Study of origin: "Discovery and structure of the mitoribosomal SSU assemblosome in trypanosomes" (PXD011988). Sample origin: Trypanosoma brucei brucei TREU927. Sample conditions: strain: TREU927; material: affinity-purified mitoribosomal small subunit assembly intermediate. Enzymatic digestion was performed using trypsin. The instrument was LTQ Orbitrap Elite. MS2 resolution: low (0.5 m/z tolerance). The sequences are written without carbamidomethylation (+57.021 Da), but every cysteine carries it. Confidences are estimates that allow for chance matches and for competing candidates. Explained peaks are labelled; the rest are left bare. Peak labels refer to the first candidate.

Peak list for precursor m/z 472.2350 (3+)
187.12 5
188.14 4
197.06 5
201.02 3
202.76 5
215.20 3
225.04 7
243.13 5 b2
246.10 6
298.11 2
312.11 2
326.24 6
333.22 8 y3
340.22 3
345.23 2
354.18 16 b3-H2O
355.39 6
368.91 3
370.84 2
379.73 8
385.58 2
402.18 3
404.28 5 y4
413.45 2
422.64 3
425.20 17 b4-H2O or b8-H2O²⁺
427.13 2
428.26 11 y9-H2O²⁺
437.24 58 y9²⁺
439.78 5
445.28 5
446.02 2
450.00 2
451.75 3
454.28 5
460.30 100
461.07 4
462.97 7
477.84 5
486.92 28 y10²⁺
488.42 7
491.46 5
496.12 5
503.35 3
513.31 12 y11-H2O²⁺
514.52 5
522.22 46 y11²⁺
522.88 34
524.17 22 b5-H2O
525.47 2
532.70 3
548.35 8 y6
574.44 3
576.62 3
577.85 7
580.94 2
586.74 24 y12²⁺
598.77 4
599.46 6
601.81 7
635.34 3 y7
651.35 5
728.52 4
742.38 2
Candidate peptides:
1. ELEAVHTSGSASAR	99%
Elemental formula: C57H95N19O23
Share of listed intensity explained: 44%
Backbone bonds with an ion: 8 of 13
Protein: Mitochondrial ribosomal protein S18 (Tb10.6k15.3900, Q38AS2)
Organism: Trypanosoma brucei
Precursor neutral mass: 1413.683 Da